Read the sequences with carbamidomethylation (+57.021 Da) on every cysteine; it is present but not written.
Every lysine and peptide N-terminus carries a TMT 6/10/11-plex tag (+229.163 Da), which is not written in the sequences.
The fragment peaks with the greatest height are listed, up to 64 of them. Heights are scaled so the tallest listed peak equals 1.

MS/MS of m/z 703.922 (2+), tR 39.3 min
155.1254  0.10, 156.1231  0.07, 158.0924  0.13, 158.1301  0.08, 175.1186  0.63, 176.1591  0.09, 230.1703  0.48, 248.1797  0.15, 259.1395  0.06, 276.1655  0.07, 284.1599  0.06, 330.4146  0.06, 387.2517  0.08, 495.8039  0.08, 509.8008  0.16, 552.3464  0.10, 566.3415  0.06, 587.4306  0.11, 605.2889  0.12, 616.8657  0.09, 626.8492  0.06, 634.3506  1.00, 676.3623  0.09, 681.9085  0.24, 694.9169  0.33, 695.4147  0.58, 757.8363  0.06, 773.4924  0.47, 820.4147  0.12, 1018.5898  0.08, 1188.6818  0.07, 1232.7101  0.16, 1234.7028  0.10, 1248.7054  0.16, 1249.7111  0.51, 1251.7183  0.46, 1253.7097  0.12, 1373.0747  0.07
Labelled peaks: 175.1186 -> y1, 276.1655 -> y2, 634.3506 -> y6, 820.4147 -> y8, 587.4306 -> b1, 773.4924 -> b3, 1018.5898 -> b6, 509.8008 -> b6^2, 566.3415 -> b7^2, 1232.7101 -> b8, 616.8657 -> b8^2, 158.0924 -> y1-17, 259.1395 -> y2-17, 694.9169 -> precursor-18^2, 695.4147 -> precursor-17^2, 230.1703 -> tag ion
Possible sequences:
1. KADGSTITR 98%
PTMs: only the fixed ones
Elemental formula: C54[13C]8H109N15[15N]2O19
Calculated monoisotopic mass: 1405.8295 Da
Intensity explained: 61%
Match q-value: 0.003
Measured neutral mass: 1405.829 Da

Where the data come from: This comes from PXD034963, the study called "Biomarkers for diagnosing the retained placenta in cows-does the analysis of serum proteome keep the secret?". Sample origin: Bos taurus. Recorded for this sample: material: serum; time: 12-24 h after calving; mixed groups: retained placenta and physiologic puerperium samples plus pooled internal standard. Cleaved with trypsin. The measurements were made on Q Exactive.